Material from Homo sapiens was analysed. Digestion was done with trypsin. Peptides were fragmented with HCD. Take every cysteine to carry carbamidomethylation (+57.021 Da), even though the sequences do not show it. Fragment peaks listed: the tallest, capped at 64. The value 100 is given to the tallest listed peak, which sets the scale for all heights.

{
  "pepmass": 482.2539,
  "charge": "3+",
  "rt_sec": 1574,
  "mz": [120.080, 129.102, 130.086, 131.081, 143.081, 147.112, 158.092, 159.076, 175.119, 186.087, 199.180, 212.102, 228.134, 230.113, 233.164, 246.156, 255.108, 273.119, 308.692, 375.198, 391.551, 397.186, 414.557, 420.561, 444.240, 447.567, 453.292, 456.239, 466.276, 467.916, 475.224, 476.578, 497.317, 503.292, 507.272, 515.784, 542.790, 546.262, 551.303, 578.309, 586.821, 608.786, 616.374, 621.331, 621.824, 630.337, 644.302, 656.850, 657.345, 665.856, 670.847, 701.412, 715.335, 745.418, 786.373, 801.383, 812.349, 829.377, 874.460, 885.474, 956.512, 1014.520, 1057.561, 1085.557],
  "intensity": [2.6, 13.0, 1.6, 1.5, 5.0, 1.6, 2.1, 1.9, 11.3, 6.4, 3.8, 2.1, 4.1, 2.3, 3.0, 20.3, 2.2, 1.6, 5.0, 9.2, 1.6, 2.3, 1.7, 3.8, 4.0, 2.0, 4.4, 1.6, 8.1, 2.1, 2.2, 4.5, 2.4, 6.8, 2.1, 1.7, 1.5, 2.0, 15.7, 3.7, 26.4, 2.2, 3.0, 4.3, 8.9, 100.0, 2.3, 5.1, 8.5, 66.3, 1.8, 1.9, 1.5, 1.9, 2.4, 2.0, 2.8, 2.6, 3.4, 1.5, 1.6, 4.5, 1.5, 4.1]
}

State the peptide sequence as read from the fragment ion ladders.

Neutral mass 1443.740 Da (precursor m/z 482.2539, 3+).

y fragments, read from the C-terminus, starting with one water and one proton (19.018):
y1 175.119: +156.101 = R
y2 246.156: +71.037 = A
y3 375.198: +129.042 = E
y4 503.292: +128.094 = K
y5 616.374: +113.082 = L/I
y6 745.418: +129.044 = E
y7 874.460: +129.042 = E
End of the y ladder to MH+: 570.29 = a gap, left open

b fragments, read from the N-terminus, starting with one proton (1.007):
b2 186.087: +185.080 = possibly A + N, or G + Q
b3 273.119: +87.032 = S
b 829.377: +556.258 = a gap, left open

Between the cleavages of b 273.119 and y 874.460, by the precursor mass: 298.18 = a gap, left open

Reading, N- to C-terminus: (185.080 Da)S(298.18 Da)EELKEAR (unresolved stretches are given as masses). L = Leu or Ile.

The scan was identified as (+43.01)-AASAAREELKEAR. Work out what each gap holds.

The gap of 185.080 is (+43.01)-AA, calculated 185.080.
The gap of 298.18 is AAR, calculated 298.175.
Its calculated mass is 1443.743 Da, and the precursor gives 1443.740.

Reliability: 0.99
Annotated peaks:
- y1, 175.12
- y2, 246.16
- y3, 375.20
- y4, 503.29
- y5, 616.37
- y5++, 308.69
- y6, 745.42
- y7, 874.46
- y8++, 515.78
- y9++, 551.30
- y10++, 586.82
- y10+++, 391.55
- y11++, 630.34
- y11+++, 420.56
- y12++, 665.86
- y12+++, 444.24
- b2, 186.09
- b3, 273.12
- b8, 829.38
- y8-NH3++, 507.27
- y9-NH3++, 542.79
- y10-NH3++, 578.31
- y11-H2O++, 621.33
- y11-NH3++, 621.82
- y12-H2O++, 656.85
- y12-NH3++, 657.35
- b3-H2O, 255.11
- b5-H2O, 397.19
- b8-NH3, 812.35
- a2, 158.09
- a8, 801.38
- precursor-NH3+++, 476.58
- int AS-CO, 131.08
- int AA, 143.08
- int AS, 159.08
- int ASA-H2O, 212.10
- int ASA, 230.11